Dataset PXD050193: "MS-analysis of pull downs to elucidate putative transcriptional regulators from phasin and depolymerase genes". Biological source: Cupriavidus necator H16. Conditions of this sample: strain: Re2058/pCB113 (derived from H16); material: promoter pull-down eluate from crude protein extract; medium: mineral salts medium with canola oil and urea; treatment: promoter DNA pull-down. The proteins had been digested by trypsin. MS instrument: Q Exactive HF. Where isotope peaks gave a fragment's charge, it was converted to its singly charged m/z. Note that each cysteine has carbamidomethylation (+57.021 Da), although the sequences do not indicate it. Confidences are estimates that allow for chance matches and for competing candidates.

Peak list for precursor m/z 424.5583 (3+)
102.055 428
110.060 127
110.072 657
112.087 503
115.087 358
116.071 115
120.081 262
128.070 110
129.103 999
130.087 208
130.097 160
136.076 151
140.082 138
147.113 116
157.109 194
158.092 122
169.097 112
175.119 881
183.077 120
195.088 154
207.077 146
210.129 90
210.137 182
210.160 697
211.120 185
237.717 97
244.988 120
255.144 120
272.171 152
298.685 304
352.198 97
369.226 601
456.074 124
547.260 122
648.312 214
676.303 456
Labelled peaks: {"175.119": "y1 +R", "272.171": "y2 +P", "369.226": "y3 +P", "298.685": "y5(2+) +AR", "547.260": "b5", "676.303": "b6 +E", "157.109": "y1-18", "158.092": "y1-17", "255.144": "y2-17", "352.198": "y3-17", "648.312": "a6", "102.055": "imm(E)", "112.087": "imm(R-17)", "120.081": "imm(F)"}
Rank 1: RFEGGEARPPR
Estimated confidence: 0.99
Alternatives: none in contention
Modified residues: none
Elemental formula: C54H86N20O16
Monoisotopic mass: 1270.6531 Da
Explained intensity: 46%
Bond coverage: 5 of 10
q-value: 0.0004
Observed mass: 1270.653 Da